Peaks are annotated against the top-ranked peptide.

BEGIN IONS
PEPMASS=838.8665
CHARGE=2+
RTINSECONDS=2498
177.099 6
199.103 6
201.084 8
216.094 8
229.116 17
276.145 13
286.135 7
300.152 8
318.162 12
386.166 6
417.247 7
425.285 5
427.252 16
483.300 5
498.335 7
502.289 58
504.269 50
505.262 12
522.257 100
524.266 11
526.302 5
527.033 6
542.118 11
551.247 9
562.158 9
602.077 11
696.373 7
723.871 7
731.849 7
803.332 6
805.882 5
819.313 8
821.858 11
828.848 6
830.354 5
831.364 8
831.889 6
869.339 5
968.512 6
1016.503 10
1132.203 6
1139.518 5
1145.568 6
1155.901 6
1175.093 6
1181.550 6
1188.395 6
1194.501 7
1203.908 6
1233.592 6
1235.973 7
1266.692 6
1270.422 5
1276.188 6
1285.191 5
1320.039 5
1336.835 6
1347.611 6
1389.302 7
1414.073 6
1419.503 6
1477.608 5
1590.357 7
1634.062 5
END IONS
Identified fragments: {"417.247": "y3 +IER", "1016.503": "y8", "1347.611": "y11 +DSE", "803.332": "y13++ +EE", "201.084": "b2 +AE", "830.354": "precursor-NH3++"}
Likeliest peptide: AEEDSENNEELIER 0.90
Modifications: none
Chemical formula: C66H105N19O32
Theoretical neutral mass: 1675.7173 Da
Explained intensity: 6%
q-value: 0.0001
Protein: Type III restriction-modification system subunit M (CSP5_1792, A0A1N5WEL5)
Protein positions: 656-669

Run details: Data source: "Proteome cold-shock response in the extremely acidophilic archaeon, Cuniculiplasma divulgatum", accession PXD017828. The sample was obtained from Cuniculiplasma divulgatum. The sample: strain: S5 (JCM 30642T); material: cells; medium: modified DSMZ medium 88. The protease here was trypsin.